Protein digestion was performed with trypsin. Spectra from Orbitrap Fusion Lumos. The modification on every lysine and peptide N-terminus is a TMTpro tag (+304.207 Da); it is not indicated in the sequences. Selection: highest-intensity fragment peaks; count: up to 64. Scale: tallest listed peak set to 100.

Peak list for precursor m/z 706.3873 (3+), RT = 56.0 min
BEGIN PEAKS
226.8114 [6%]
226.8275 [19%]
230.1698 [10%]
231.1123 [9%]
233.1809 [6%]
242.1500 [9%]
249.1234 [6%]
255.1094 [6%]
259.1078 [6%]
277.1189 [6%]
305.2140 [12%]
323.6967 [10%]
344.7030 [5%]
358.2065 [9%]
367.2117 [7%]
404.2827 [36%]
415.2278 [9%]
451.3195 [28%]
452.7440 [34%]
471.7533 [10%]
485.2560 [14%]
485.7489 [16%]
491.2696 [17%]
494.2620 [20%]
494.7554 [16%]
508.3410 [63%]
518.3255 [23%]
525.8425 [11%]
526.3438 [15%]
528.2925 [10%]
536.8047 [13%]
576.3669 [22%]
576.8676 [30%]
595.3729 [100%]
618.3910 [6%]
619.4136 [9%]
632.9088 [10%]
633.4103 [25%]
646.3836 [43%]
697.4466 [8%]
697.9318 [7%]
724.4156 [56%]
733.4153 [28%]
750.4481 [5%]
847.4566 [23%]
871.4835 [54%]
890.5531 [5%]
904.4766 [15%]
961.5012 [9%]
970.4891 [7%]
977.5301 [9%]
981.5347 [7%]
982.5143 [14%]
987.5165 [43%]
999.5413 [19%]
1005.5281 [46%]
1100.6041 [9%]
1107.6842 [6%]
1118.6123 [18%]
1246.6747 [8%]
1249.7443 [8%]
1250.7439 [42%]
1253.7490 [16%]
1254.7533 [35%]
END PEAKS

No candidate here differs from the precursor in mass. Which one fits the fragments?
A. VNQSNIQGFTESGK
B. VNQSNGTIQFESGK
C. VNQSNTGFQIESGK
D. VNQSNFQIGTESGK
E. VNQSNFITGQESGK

Option: B; peptide: VNQSNGTIQFESGK. Count the b and y ions that match: 9 for A, 15 for B, 10 for C, 9 for D and 9 for E.

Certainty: 0.99
Labelled peaks: 242.1500 -> internal IQ, 249.1234 -> internal FE-CO, 259.1078 -> internal FE-H2O, 277.1189 -> internal FE, 305.2140 -> tag ion, 404.2827 -> b1, 451.3195 -> y1, 491.2696 -> y6-H2O 2+, 508.3410 -> y2, 518.3255 -> b2, 595.3729 -> y3, 618.3910 -> a3, 646.3836 -> b3, 724.4156 -> y4, 733.4153 -> b4, 847.4566 -> b5, 871.4835 -> y5, 904.4766 -> b6, 977.5301 -> a7, 981.5347 -> y6-H2O, 982.5143 -> y6-NH3, 987.5165 -> b7-H2O, 999.5413 -> y6, 1005.5281 -> b7, 1100.6041 -> b8-H2O, 1118.6123 -> b8, 1246.6747 -> b9